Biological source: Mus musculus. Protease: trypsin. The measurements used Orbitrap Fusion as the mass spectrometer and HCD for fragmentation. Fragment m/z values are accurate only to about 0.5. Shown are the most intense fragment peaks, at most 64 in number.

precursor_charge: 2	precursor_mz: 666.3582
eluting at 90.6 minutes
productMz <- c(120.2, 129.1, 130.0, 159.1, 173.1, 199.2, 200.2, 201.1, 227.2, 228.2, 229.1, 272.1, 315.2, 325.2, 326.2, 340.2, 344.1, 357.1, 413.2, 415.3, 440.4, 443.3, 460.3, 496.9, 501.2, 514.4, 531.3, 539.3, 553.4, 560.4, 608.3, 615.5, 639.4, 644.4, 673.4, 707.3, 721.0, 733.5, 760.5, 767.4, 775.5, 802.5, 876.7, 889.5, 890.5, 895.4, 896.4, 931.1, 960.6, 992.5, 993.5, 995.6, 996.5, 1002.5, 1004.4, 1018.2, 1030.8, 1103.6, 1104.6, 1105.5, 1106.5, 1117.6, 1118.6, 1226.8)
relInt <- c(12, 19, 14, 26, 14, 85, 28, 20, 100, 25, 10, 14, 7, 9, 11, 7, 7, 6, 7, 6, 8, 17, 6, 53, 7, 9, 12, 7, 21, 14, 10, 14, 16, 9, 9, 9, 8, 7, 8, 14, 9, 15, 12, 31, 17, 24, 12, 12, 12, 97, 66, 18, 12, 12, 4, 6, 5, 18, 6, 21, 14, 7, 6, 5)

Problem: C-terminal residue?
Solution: Lysine, i.e. K.

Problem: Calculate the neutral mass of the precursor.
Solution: 1330.702 Da; that is (m/z − 1.00728) times 2.

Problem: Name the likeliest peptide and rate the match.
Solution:
- LLLPSTFFCYK (prob. 0.99)

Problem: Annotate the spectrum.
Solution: {"immonium F": 120.2, "y1-H2O": 129.1, "a2": 199.2, "b2": 227.2, "b3": 340.2, "y3": 413.2, "y8²⁺": 496.9, "y9²⁺": 553.4, "y4": 560.4, "y5": 707.3, "y7": 895.4, "y7 iso1": 896.4, "y8": 992.5, "y8 iso1": 993.5, "b9-H2O": 1004.4, "y9": 1105.5, "y9 iso1": 1106.5}

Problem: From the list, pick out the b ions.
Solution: b2 and b3.

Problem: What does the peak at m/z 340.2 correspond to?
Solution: The peak at m/z 340.2 is the ion b3, which here means the first 3 residues (LLL), charge 1+.

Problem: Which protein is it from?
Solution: E3 SUMO-protein ligase RanBP2 (Ranbp2, Q9ERU9), residues 2488 to 2498.